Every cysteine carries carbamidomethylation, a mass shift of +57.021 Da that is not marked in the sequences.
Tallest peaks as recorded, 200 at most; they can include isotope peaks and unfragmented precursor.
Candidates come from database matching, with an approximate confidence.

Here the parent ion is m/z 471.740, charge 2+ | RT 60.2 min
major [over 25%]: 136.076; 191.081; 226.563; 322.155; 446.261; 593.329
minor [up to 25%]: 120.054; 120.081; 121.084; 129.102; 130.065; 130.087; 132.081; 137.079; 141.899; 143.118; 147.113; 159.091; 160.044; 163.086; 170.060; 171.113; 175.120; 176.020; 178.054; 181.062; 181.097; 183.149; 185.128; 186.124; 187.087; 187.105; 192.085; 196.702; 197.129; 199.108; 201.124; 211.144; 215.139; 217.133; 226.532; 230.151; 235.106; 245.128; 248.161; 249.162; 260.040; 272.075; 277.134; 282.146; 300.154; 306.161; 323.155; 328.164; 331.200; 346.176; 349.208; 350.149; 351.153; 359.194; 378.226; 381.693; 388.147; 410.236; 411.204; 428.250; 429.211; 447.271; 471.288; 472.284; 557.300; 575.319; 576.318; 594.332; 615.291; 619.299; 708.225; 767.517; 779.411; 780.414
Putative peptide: YWFPTTK (99%)
PTMs: none; Chemical formula: C48H63N9O11; Explained intensity: 67%; Bond coverage: 6 of 6; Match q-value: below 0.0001; Observed mass: 941.465 Da; Order taken from the database: none
Interpreted peaks:
- imm. Y, 136.076
- y5, 593.329
- y4, 446.261
- a2, 322.155
- y2, 248.161
- imm. W, 159.091
- y1-H2O, 129.102
- imm. F, 120.081
- b2, 350.149
- y5 M+1, 594.332
- y4-H2O, 428.250
- y6, 779.411
- y3, 349.208
- y5-H2O, 575.319
- y1, 147.113
- imm. Y M+1, 137.079
- int(FP-CO), 217.133
- a2 M+1, 323.155
- int(PTT-H2O), 282.146
- int(FP), 245.128
- y2-H2O, 230.151
- y6 M+1, 780.414
- y6-NH3++, 381.693
- b2 M+1, 351.153
- y1-NH3, 130.087
- y3-H2O, 331.200
- int(PTT), 300.154
- int(PT), 199.108
- int(FPT), 346.176
- int(PT-CO), 171.113
- y5-H2O M+1, 576.318
- int(PT-H2O), 181.097
- int(FPT-H2O), 328.164
- y2 M+1, 249.162
- imm. F M+1, 121.084

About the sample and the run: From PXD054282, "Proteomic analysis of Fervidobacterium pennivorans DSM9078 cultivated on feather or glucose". The sample was prepared from Fervidobacterium pennivorans DSM 9078. The sample: strain: DSM 9078; genome: CP003260. The digest was prepared with trypsin. Instrument of acquisition: Orbitrap Exploris 480.